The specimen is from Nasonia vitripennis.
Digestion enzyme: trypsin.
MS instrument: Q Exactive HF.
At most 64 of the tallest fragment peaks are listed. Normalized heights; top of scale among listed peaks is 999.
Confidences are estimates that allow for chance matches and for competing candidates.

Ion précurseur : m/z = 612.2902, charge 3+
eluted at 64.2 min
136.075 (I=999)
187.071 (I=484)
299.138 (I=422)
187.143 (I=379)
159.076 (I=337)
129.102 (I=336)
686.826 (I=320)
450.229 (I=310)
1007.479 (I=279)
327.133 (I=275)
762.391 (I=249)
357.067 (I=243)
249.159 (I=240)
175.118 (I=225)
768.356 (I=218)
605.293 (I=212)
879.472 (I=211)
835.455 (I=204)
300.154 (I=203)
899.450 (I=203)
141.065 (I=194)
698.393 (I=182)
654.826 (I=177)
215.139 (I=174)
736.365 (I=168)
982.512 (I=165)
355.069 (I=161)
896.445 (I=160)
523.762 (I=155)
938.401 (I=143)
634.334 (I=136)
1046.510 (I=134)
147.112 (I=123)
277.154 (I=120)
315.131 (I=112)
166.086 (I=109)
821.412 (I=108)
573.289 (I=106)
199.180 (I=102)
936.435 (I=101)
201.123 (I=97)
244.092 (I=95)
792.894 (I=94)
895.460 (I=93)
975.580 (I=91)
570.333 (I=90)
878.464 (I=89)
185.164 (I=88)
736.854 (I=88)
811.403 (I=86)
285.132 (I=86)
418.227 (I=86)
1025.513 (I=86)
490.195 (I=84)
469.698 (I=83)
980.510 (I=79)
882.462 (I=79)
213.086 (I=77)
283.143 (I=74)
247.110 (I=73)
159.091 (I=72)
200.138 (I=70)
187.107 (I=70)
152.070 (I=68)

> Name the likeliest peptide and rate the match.
GELYYYFHQQLM[+15.9949]AR
Assignment confidence: 99%
Next best: nothing close

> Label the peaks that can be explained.
y1 (175.118), y5 (634.334), y6 (762.391), y7 (899.450), y7++ (450.229), y8 (1046.510), y8++ (523.762), y9++ (605.293), y10++ (686.826), y11++ (768.356), b2 (187.071), b3 (300.154), y5-CH4SO (570.333), y6-CH4SO (698.393), y7-CH4SO (835.455), y7-CH4SO++ (418.227), y10-CH4SO++ (654.826), a2 (159.076), internal-YYY (490.195), Y immonium (136.075)